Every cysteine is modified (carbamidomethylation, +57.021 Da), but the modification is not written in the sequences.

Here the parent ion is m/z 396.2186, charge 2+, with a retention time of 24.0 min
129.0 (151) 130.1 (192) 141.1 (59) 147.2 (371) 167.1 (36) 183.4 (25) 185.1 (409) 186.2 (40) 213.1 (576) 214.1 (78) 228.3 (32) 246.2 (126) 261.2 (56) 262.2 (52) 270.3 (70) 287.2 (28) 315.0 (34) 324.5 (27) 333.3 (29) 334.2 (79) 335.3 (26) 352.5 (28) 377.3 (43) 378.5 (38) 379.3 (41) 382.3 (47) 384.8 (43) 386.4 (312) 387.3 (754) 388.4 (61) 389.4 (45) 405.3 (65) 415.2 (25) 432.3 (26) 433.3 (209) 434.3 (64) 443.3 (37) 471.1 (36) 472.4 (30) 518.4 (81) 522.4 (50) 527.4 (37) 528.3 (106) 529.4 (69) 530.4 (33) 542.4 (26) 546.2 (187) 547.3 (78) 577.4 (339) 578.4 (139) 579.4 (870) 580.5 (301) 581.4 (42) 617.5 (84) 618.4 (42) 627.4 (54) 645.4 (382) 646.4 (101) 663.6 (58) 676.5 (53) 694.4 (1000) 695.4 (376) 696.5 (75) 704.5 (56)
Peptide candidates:
* PDGYIVK: very strong
PTMs: none; Error: +0.2 ppm; Explained intensity: 72%; Cleavages seen: 6 of 6; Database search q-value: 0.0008; From protein: ATP-dependent RNA helicase DDX1 (DDX1, Q92499); Position in protein: 262-268; Organism: Homo sapiens; Cleavage: one end was not made by the enzyme; Order taken from the database: none
Fragment annotation:
m/z 130.1: y1-17
m/z 147.2: y1
m/z 185.1: a2
m/z 213.1: b2
m/z 246.2: y2
m/z 270.3: b3
m/z 387.3: precursor-18^2+
m/z 415.2: b4-18
m/z 433.3: b4
m/z 434.3: b4 M+1
m/z 518.4: a5
m/z 522.4: y4
m/z 528.3: b5-18
m/z 546.2: b5
m/z 547.3: b5 M+1
m/z 579.4: y5
m/z 580.5: y5 M+1
m/z 617.5: a6
m/z 627.4: b6-18
m/z 645.4: b6
m/z 646.4: b6 M+1
m/z 676.5: y6-18
m/z 694.4: y6
m/z 695.4: y6 M+1

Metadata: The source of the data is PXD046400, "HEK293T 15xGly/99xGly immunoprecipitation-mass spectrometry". The sample analysed here came from Homo sapiens. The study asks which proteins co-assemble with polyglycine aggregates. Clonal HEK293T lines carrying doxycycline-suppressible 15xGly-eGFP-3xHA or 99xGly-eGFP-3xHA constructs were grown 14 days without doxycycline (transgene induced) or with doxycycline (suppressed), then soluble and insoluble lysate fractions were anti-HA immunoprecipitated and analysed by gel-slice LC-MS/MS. The sample: strain: HEK293T; material: cells; extract: anti-HA immunoprecipitate. The protease used was trypsin. The instrument was LTQ Orbitrap Elite, and the fragmentation method was CID. Expect fragment mass errors of up to 0.5 m/z.